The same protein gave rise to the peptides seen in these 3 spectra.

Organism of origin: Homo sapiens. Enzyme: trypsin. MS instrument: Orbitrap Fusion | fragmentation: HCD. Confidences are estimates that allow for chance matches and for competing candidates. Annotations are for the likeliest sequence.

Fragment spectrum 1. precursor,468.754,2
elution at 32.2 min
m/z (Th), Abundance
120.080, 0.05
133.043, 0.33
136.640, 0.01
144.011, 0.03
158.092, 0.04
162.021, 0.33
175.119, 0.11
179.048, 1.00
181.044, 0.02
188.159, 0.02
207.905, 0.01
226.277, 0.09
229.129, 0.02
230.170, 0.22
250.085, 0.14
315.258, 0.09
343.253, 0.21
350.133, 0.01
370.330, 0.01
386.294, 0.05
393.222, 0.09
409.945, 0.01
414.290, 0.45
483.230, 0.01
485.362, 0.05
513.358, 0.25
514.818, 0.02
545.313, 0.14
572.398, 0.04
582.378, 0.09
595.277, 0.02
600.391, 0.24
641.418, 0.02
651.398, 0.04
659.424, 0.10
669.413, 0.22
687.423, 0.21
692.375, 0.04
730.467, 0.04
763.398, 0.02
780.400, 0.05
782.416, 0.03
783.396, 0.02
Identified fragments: 179.048 is y1; 250.085 is y2; 343.253 is b1; 414.290 is b2; 513.358 is b3; 600.391 is b4; 687.423 is b5; 582.378 is b4-H2O; 669.413 is b5-H2O; 315.258 is a1; 386.294 is a2; 485.362 is a3; 572.398 is a4; 659.424 is a5; 133.043 is C(cam) immonium; 230.170 is tag ion
Match: [TMT6plex]-LAVSSAC[Carbamidomethyl]
ID confidence: near certain

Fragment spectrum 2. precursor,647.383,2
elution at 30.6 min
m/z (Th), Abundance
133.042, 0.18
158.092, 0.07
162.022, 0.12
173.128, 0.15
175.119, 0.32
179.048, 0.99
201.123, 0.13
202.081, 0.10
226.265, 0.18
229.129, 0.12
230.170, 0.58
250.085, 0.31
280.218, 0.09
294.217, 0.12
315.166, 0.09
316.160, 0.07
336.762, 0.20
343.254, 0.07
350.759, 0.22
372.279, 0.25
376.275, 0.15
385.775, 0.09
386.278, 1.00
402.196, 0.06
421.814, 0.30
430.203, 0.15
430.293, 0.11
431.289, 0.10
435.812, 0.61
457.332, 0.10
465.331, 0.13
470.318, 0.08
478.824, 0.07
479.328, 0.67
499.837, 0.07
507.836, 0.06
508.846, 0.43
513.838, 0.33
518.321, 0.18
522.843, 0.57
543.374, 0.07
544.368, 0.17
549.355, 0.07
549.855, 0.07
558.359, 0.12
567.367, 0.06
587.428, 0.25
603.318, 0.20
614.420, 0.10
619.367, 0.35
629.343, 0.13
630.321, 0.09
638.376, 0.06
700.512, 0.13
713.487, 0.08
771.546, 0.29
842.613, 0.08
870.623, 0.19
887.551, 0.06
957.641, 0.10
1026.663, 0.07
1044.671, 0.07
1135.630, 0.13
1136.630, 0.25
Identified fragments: 179.048 is y1; 250.085 is y2; 587.428 is b1; 700.512 is b2; 771.546 is b3; 870.623 is b4; 435.812 is b4^2+; 957.641 is b5; 479.328 is b5^2+; 1044.671 is b6; 522.843 is b6^2+; 558.359 is b7^2+; 470.318 is b5-H2O^2+; 1026.663 is b6-H2O; 513.838 is b6-H2O^2+; 549.355 is b7-H2O^2+; 549.855 is b7-NH3^2+; 638.376 is parent-H2O^2+; 133.042 is C(cam) immonium; 230.170 is tag ion
Match: [TMT6plex]-K[TMT6plex]LAVSSAC[Carbamidomethyl]
ID confidence: near certain

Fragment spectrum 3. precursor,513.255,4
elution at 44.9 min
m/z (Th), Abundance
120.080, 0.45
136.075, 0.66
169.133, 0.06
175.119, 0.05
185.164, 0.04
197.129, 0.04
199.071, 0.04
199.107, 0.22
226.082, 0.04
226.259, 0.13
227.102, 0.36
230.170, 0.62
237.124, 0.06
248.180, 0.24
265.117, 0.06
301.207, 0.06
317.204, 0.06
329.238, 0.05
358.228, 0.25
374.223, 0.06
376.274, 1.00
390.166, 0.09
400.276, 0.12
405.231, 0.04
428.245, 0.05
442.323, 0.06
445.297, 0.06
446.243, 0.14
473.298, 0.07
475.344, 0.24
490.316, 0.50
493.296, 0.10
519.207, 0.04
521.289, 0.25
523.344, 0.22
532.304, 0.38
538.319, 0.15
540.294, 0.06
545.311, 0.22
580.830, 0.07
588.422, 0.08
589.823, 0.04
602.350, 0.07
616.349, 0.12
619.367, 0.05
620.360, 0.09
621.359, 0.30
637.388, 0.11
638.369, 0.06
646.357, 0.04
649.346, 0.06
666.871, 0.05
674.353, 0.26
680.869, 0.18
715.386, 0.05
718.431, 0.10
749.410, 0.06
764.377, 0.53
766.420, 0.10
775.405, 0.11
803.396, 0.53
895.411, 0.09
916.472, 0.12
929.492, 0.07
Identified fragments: 376.274 is y1; 523.344 is y2; 637.388 is y3; 766.420 is y4; 929.492 is y5; 301.207 is b1; 358.228 is b2; 521.289 is b3; 649.346 is b4; 764.377 is b5; 895.411 is b6; 620.360 is y3-NH3; 749.410 is y4-NH3; 493.296 is a3; 621.359 is a4; 390.166 is int. PEY; 519.207 is int. PEYE; 120.080 is F immonium; 136.075 is Y immonium; 230.170 is tag ion
Match: [TMT6plex]-AGYQDMPEYENFK[TMT6plex]
ID confidence: near certain

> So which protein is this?
Protein transport protein Sec23B (SEC23B, Q15437).

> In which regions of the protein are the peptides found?
AGYQDMPEYENFK (672-684), KLAVSSAC (760-767), LAVSSAC (761-767).

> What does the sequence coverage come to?
The peptides include 21 of the 767 residues of the protein (3%).